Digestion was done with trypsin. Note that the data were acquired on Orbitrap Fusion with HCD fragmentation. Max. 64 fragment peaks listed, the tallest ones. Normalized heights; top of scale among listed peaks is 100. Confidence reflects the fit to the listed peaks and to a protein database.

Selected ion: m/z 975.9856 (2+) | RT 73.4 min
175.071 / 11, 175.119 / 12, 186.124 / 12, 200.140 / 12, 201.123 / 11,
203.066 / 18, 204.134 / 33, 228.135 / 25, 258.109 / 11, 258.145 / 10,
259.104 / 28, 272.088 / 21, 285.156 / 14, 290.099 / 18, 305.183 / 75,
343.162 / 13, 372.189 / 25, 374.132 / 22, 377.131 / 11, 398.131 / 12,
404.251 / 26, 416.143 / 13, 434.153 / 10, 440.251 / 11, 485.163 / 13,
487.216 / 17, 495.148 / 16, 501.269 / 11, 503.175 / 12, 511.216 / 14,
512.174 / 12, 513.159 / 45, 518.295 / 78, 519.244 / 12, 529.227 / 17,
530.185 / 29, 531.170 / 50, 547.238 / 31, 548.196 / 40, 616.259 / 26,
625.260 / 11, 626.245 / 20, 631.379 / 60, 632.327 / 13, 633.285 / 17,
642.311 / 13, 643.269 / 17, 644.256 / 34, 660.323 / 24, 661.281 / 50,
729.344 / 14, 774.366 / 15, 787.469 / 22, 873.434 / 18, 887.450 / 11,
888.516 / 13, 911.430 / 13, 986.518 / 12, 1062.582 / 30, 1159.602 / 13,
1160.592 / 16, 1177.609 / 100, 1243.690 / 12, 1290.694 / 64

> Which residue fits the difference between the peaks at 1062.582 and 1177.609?
The residue mass of asparagine (N) with deamidation is 115.027, which matches the gap of 115.027.

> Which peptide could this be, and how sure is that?
SSDSGNIIN(+0.98)SSTGVINVTGK (confidence 0.99)

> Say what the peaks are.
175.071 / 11 [b2], 175.119 / 12 [unassigned], 186.124 / 12 [y2-18], 200.140 / 12 [internal-NI-28], 201.123 / 11 [internal-VT],
203.066 / 18 [internal-SD], 204.134 / 33 [y2], 228.135 / 25 [internal-NI], 258.109 / 11 [unassigned], 258.145 / 10 [internal-TGV],
259.104 / 28 [internal-SGN], 272.088 / 21 [b3-18], 285.156 / 14 [internal-GNI], 290.099 / 18 [b3], 305.183 / 75 [y3],
343.162 / 13 [unassigned], 372.189 / 25 [internal-SGNI], 374.132 / 22 [internal-DSGN], 377.131 / 11 [b4], 398.131 / 12 [unassigned],
404.251 / 26 [y4], 416.143 / 13 [b5-18], 434.153 / 10 [b5], 440.251 / 11 [unassigned], 485.163 / 13 [unassigned],
487.216 / 17 [unassigned], 495.148 / 16 [unassigned], 501.269 / 11 [y5-17], 503.175 / 12 [unassigned], 511.216 / 14 [unassigned],
512.174 / 12 [unassigned], 513.159 / 45 [unassigned], 518.295 / 78 [y5], 519.244 / 12 [unassigned], 529.227 / 17 [unassigned],
530.185 / 29 [b6-18], 531.170 / 50 [b6-17], 547.238 / 31 [unassigned], 548.196 / 40 [b6], 616.259 / 26 [unassigned],
625.260 / 11 [unassigned], 626.245 / 20 [unassigned], 631.379 / 60 [y6], 632.327 / 13 [unassigned], 633.285 / 17 [a7],
642.311 / 13 [unassigned], 643.269 / 17 [b7-18], 644.256 / 34 [b7-17], 660.323 / 24 [unassigned], 661.281 / 50 [b7],
729.344 / 14 [unassigned], 774.366 / 15 [b8], 787.469 / 22 [y8], 873.434 / 18 [unassigned], 887.450 / 11 [unassigned],
888.516 / 13 [y9], 911.430 / 13 [unassigned], 986.518 / 12 [unassigned], 1062.582 / 30 [y11], 1159.602 / 13 [y12-18],
1160.592 / 16 [y12-17], 1177.609 / 100 [y12], 1243.690 / 12 [unassigned], 1290.694 / 64 [y13]

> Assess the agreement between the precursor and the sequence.
Compared with the calculated m/z (975.9844), the error amounts to +1.3 ppm.